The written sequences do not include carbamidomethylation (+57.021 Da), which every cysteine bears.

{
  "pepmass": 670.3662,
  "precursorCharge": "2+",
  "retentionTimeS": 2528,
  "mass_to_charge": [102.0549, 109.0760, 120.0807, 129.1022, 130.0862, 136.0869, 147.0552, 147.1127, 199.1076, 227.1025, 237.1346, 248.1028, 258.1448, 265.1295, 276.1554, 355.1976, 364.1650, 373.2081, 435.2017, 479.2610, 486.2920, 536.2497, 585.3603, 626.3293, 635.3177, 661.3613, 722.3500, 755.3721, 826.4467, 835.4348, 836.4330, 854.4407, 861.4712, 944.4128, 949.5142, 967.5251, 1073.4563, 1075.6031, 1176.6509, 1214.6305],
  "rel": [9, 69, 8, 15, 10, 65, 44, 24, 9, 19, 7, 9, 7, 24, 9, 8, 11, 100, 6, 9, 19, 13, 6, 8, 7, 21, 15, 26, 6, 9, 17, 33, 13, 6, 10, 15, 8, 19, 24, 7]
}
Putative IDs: {"[Delta:H(2)C(2)]-HTTIFEVLPEK": 0.70, "none of these": 0.30}
Measured neutral mass: 1338.718 Da
Annotation: immonium E = 102.0549; immonium F = 120.0807; y(1)-H2O = 129.1022; y(1)-NH3 = 130.0862; a(1) = 136.0869; y(1) = 147.1127; int. PE-CO = 199.1076; int. PE = 227.1025; a(2) = 237.1346; y(2)-H2O = 258.1448; b(2) = 265.1295; y(2) = 276.1554; y(3)-H2O = 355.1976; y(3) = 373.2081; b(4) = 479.2610; y(4) = 486.2920; y(5) = 585.3603; b(5) = 626.3293; parent-H2O²⁺ = 661.3613; b(6) = 755.3721; a(7) = 826.4467; b(7)-H2O = 836.4330; b(7) = 854.4407; y(7) = 861.4712; b(8)-H2O = 949.5142; b(8) = 967.5251; y(9) = 1075.6031; y(10) = 1176.6509

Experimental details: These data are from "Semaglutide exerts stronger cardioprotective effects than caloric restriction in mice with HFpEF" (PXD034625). The sample originates from Mus musculus. The sample: material: blood plasma. Cleavage enzyme: trypsin. Fragment ions were generated by HCD.